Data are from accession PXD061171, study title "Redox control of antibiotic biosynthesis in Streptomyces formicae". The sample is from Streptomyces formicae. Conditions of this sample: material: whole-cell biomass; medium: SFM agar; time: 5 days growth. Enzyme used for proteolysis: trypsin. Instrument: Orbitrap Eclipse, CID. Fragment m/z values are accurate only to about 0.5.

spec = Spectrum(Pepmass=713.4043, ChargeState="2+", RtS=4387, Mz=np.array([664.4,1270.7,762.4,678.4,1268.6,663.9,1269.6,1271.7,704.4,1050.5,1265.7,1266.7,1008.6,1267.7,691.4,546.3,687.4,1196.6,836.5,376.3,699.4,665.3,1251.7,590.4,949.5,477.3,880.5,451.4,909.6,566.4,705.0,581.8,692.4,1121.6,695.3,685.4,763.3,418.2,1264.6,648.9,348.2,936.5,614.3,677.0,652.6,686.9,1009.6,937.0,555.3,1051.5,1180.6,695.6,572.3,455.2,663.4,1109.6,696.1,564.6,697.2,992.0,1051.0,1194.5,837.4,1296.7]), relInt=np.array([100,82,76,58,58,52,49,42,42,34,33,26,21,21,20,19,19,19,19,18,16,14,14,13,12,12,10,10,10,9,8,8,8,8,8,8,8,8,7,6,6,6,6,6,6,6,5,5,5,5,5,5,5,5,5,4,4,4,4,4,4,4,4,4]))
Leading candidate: [TMTpro]-ATIGDFVTAAR
Confidence: almost certain, 99%
Could also be: none
Modified residues: a TMTpro tag on the N-terminus
Chemical formula: C57[13C]7H105N15[15N]2O19
Calculated monoisotopic mass: 1424.7948 Da
Precursor error: -0.5 ppm
Bonds covered: 9 of 10
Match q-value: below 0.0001
Protein match: 2,4-dienoyl-CoA reductase [NADPH] (KY5_1781c, A0A291Q514)
Location: 151-161
Taxon: Streptomyces formicae
Order not shown by the fragments: G4-D5
Identified fragments: 418.2 y4, 664.4 y6, 836.5 y8, 949.5 y9, 1050.5 y10, 376.3 b1, 477.3 b2, 590.4 b3, 762.4 b5, 909.6 b6, 1008.6 b7, 1109.6 b8, 1180.6 b9, 1251.7 b10, 572.3 b3-H2O, 348.2 a1, 704.4 prec-H2O(2+), 665.3 y6+i, 763.3 b5+i, 837.4 y8+i, 1009.6 b7+i